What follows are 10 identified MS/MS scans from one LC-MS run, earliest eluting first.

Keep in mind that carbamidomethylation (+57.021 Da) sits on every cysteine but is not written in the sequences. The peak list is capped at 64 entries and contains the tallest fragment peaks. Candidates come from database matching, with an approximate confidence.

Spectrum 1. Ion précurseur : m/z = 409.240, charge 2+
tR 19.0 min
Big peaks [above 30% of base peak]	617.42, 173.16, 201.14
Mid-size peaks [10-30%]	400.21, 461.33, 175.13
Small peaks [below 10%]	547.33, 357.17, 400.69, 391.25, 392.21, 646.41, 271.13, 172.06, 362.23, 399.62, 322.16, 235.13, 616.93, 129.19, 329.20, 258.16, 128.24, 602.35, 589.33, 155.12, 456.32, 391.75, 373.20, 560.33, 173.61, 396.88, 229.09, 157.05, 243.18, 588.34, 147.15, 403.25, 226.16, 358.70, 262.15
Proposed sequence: TVGVVGTGK (0.99)
Elemental formula: C35H64N10O12; Explained intensity: 71%; Protein's organism: Prymnesium parvum; Order not shown by the fragments: T1-V2, G3-V4, G6-K9
Annotation:
ion	m/z
y1-H2O	129.19
a2	173.16
b2	201.14
a4	329.20
b4	357.17
y4	362.23
prec-H2O^2+	400.21
y5	461.33
y7	617.42

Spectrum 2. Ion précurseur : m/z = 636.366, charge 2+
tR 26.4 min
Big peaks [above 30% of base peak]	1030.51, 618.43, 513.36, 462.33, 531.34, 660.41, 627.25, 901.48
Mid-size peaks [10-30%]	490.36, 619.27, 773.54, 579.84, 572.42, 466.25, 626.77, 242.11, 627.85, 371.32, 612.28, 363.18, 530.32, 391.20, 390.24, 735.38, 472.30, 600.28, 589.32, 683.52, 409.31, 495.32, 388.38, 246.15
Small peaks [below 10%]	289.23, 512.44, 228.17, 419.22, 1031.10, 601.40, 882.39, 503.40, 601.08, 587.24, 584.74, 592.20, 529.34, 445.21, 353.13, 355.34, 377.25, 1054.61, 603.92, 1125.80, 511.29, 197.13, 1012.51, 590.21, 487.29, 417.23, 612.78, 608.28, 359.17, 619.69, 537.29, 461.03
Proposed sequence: LKEQLAQATAAK (0.99)
Elemental formula: C55H98N16O18; Explained intensity: 36%; Order not shown by the fragments: Q7-A8
Annotation:
ion	m/z
b2	242.11
y3	289.23
b3-H2O	353.13
b3	371.32
y4	390.24
y11^2+	579.84
y6	589.32
b5	612.28
prec-H2O^2+	627.25
y7	660.41
b6	683.52
y8	773.54
b8	882.39
y9	901.48
y10-H2O	1012.51
y10	1030.51
b10	1054.61
b11	1125.80

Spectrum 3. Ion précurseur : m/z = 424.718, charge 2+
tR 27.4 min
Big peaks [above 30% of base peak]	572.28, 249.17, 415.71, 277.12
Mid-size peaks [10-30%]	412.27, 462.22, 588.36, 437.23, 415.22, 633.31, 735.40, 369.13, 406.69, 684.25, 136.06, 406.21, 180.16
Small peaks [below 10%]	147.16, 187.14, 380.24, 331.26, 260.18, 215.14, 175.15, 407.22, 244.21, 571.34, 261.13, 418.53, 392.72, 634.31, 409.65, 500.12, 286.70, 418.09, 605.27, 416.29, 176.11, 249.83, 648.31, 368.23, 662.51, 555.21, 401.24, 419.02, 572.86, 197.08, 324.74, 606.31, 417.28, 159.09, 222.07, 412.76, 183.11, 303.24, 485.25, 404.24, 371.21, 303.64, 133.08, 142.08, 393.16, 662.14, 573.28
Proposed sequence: LYCPAPK (0.98)
Elemental formula: C39H61N9O10S; Explained intensity: 57%; Protein's organism: Prymnesium parvum; Order not shown by the fragments: P4-A5
Annotation:
ion	m/z
Imm-Y	136.06
y1	147.16
y2	244.21
a2	249.17
b2	277.12
y5^2+	286.70
y6^2+	368.23
y4	412.27
prec-H2O^2+	415.71
b3	437.23
y5	572.28
b5	605.27
b6-H2O	684.25
y6	735.40

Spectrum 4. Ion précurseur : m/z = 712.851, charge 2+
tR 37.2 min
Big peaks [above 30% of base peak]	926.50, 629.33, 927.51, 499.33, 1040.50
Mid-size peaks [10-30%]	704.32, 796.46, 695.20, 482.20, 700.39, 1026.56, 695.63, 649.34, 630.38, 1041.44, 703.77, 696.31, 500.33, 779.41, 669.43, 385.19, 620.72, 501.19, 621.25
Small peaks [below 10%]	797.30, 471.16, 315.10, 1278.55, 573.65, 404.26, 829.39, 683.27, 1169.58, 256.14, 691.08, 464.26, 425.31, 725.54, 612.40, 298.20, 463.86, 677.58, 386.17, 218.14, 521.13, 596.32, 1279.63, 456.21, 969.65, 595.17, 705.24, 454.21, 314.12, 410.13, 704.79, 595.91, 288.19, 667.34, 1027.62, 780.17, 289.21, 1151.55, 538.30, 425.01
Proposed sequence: ALAENPEAPQDAAK (0.99)
Elemental formula: C60H97N17O23; Explained intensity: 65%; Protein's organism: Prymnesium parvum; Order not shown by the fragments: P9-Q10
Annotation:
ion	m/z
y2	218.14
b3	256.14
y3	289.21
b4	385.19
y4	404.26
y9^2+	463.86
b5-NH3	482.20
b5	499.33
b5 isotope	500.33
b6	596.32
y12^2+	620.72
y6	629.33
y6 isotope	630.38
y13^2+	677.58
y7-NH3	683.27
y7	700.39
prec-H2O^2+	703.77
b8-NH3	779.41
b8	796.46
b8 isotope	797.30
y8	829.39
y9	926.50
y9 isotope	927.51
y10	1040.50
y10 isotope	1041.44
y11-H2O	1151.55
y11	1169.58
b13	1278.55
b13 isotope	1279.63

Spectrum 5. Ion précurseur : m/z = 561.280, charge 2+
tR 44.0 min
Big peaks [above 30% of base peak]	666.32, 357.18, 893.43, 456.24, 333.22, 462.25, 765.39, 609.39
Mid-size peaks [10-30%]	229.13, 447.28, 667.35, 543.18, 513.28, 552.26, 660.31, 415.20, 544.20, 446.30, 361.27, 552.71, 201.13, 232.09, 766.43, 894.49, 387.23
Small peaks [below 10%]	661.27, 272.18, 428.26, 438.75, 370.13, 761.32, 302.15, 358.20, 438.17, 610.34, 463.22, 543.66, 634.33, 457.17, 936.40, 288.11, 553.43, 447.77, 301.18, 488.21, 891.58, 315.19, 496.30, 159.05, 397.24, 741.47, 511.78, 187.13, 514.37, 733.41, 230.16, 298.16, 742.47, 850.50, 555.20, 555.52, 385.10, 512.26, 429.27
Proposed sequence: VEQVGFTEGR (0.99)
Elemental formula: C48H76N14O17; Explained intensity: 69%; Protein's organism: Prymnesium parvum; Order not shown by the fragments: G9-R10
Annotation:
ion	m/z
a2	201.13
b2	229.13
y2	232.09
b3	357.18
b3 isotope	358.20
y3	361.27
a4	428.26
y8^2+	447.28
b4	456.24
b4 isotope	457.17
y4	462.25
y4 isotope	463.22
b5-NH3	496.30
y9^2+	511.78
b5	513.28
b5 isotope	514.37
prec-H2O^2+	552.26
y5	609.39
y5 isotope	610.34
b6	660.31
b6 isotope	661.27
y6	666.32
y6 isotope	667.35
a7	733.41
b7	761.32
y7	765.39
y7 isotope	766.43
y8	893.43
y8 isotope	894.49

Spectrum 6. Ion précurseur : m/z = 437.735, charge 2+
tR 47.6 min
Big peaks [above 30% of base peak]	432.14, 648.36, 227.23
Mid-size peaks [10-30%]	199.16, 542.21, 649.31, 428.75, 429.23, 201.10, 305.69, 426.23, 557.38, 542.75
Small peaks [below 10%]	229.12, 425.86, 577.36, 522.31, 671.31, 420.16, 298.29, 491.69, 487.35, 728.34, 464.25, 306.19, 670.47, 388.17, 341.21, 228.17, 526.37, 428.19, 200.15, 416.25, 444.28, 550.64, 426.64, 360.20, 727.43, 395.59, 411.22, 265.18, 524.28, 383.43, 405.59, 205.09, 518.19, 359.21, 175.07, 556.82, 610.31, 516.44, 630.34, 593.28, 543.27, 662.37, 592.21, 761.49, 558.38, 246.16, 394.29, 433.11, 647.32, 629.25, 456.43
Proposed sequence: FGIESPPK (0.90)
Elemental formula: C41H63N9O12; Explained intensity: 15%; Protein's organism: Prymnesium parvum; Order not shown by the fragments: E4-S5
Annotation:
ion	m/z
b2	205.09
y2-NH3	227.23
y3	341.21
prec-H2O^2+	428.75
y5	557.38
y5 isotope	558.38
y6	670.47
y7	727.43
b7	728.34

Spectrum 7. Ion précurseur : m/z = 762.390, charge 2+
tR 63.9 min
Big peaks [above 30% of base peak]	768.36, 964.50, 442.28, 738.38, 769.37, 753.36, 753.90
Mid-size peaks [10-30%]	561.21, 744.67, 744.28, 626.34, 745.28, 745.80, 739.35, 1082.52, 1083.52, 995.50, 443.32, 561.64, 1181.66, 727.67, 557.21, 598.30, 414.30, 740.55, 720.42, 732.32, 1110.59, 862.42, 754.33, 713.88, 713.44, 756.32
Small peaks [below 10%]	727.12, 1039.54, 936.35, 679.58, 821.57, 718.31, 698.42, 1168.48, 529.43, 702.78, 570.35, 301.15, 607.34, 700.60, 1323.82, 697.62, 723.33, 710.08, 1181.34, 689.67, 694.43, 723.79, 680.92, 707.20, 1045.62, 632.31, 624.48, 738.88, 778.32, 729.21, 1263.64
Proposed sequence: SVGVADGGLPNDPAVR (0.90)
Elemental formula: C64H106N20O23; Explained intensity: 39%; Protein's organism: Prymnesium parvum; Order not shown by the fragments: S1-V4, G7-L9, P10-N11, P13-R16
Annotation:
ion	m/z
b5	414.30
y4	442.28
y4 isotope	443.32
y5	557.21
y15-H2O^2+	710.08
b9-H2O	738.38
prec-H2O^2+	753.36
b9	756.32
y7	768.36
y7 isotope	769.37
y10	995.50
b12	1082.52
y11	1110.59
y12	1181.66
y13-NH3	1263.64

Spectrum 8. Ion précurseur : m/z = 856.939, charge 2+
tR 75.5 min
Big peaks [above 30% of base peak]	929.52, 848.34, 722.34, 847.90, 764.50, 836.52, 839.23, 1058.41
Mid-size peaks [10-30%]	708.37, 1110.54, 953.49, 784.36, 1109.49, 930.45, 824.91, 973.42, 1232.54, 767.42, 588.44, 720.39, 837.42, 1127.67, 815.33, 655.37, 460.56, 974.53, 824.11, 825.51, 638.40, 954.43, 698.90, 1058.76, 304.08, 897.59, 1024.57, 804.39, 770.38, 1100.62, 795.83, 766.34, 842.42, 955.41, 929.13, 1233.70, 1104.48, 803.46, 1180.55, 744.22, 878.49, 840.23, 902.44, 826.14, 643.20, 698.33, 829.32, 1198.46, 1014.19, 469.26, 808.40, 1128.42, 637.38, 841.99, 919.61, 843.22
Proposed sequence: LGLANSVEPGLEEQTR (0.90)
Elemental formula: C72H121N21O27; Explained intensity: 28%; Protein's organism: Prymnesium parvum; Order not shown by the fragments: L1-N5, S6-V7, P9-E12, E13-R16
Annotation:
ion	m/z
b5	469.26
b7-H2O	637.38
b7-NH3	638.40
b7	655.37
b8-H2O	766.34
b8-NH3	767.42
b8	784.36
y7-NH3	815.33
prec-H2O^2+	848.34
y8	929.52
y8 isotope	930.45
y9	1058.41
b12	1180.55

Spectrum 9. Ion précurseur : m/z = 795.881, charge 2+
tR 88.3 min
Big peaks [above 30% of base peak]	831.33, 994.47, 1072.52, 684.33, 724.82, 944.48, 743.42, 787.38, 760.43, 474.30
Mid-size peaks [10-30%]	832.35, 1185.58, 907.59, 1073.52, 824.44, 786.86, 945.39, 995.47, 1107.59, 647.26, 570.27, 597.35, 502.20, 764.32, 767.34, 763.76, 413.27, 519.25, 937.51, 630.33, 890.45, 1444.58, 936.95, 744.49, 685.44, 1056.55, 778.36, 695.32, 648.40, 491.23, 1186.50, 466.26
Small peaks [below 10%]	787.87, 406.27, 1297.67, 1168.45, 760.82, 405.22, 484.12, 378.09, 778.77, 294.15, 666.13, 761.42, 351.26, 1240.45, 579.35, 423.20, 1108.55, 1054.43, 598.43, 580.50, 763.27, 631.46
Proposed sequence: PSLDAIGIEDNDGFK (0.99)
Elemental formula: C69H107N17O26; Explained intensity: 28%; Protein's organism: Prymnesium parvum; Order not shown by the fragments: P1-L3, D10-D12
Annotation:
ion	m/z
y2	294.15
y3	351.26
b4	413.27
y4 or b5-H2O	466.26
b5	484.12
b6-H2O	579.35
b6	597.35
b6 isotope	598.43
y12^2+	647.26
y6	695.32
b8	767.34
prec-H2O^2+	787.38
y7	824.44
y8	937.51
y9	994.47
y9 isotope	995.47
y10	1107.59
b12	1240.45
b13	1297.67
b14	1444.58

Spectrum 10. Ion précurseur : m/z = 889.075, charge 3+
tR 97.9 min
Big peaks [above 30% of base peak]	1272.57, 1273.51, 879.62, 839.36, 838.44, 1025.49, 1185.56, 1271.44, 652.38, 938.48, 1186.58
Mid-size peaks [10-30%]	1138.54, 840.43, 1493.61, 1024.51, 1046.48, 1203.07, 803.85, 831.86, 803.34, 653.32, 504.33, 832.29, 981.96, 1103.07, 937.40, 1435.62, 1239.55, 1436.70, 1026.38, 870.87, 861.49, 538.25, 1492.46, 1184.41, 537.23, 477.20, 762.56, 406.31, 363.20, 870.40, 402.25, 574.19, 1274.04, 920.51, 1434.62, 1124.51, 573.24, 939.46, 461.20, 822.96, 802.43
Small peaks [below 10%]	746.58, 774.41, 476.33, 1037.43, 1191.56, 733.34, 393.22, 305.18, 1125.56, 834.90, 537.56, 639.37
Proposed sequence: M[+15.9949]LEALESAEQATAITHEGQMAFDR (0.99)
Elemental formula: C111H177N31O41S2; Explained intensity: 34%; Protein's organism: Prymnesium parvum; Order not shown by the fragments: M1-L2, A11-I14, T15-H16, E17-Q19, M20-R24
Annotation:
ion	m/z
b4	461.20
y8^2+	477.20
b5	574.19
y5	639.37
y14^2+	774.41
y15^2+	838.44
b8	861.49
y17^2+	938.48
y18^2+	981.96
y19^2+	1046.48
y20^2+	1103.07
y21^2+	1138.54
y10	1191.56
y22^2+	1203.07
b12-H2O	1272.57
b12-H2O isotope	1273.51

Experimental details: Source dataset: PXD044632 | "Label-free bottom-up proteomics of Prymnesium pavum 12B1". Species sampled: Prymnesium parvum. Conditions of this sample: strain: 12B1; material: lyophilized cell pellet; extract: tryptic peptides (urea/SDS lysate). The protein sample was treated with trypsin for digestion. Mass spectrometer: Orbitrap Fusion. Fragmentation method: CID. Fragment masses are of low resolution, good to about 0.5 m/z.